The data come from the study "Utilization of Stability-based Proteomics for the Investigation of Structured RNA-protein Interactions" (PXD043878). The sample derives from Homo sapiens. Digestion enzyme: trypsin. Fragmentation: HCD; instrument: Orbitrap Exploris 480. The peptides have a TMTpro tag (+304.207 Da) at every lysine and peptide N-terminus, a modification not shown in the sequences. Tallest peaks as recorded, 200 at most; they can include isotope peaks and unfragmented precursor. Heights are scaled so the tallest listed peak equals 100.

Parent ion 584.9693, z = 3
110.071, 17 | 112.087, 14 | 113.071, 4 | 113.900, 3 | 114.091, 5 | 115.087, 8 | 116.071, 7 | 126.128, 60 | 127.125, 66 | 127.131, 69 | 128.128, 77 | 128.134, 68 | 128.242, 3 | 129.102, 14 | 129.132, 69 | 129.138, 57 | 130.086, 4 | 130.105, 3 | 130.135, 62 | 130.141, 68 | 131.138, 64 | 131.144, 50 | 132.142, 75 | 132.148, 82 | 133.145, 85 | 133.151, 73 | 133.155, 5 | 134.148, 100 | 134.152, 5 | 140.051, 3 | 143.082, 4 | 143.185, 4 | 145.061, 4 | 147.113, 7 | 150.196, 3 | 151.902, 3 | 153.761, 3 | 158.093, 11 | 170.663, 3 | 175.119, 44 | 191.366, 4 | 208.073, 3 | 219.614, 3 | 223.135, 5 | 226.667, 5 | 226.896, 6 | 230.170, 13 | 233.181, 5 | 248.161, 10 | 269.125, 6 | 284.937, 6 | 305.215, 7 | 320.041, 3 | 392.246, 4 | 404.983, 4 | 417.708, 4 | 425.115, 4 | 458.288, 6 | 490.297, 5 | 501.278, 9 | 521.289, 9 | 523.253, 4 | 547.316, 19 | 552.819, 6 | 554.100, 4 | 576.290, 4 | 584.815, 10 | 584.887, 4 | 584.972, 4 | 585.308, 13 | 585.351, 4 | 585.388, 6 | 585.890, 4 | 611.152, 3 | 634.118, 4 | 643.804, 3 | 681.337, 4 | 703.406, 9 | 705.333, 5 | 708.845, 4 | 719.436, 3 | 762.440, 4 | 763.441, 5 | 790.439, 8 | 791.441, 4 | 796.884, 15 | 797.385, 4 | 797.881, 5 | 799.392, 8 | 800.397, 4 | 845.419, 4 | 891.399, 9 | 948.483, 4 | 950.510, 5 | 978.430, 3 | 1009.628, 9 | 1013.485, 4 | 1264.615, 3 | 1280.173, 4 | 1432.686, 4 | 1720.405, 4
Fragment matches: 175.119: y1, 501.278: y4, 705.333: y6, 891.399: y8, 681.337: y12++, 392.246: b1, 576.290: b8++, 158.093: y1-NH3, 584.972: precursor+++, 112.087: imm. R-NH3, 305.215: whole tag, 126.128: tag reporter, 127.125: tag reporter, 127.131: tag reporter, 128.128: tag reporter, 128.134: tag reporter, 129.132: tag reporter, 129.138: tag reporter, 130.135: tag reporter, 130.141: tag reporter, 131.138: tag reporter, 131.144: tag reporter, 132.142: tag reporter, 132.148: tag reporter, 133.145: tag reporter, 133.151: tag reporter, 133.155: tag reporter, 134.148: tag reporter, 134.152: tag reporter
What it could be: {"SSNLRGECTPTQR": 0.99}
Mods: only the fixed ones | Molecular formula: C64[13C]7H122N22[15N]2O25S | Error: -2.8 ppm | Explained intensity: 75% | Backbone bonds with an ion: 6 of 12 | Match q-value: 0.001 | Protein: Nuclear pore membrane glycoprotein 210 (NUP210, Q8TEM1) | Protein's organism: Homo sapiens | Measured neutral mass: 1751.886 Da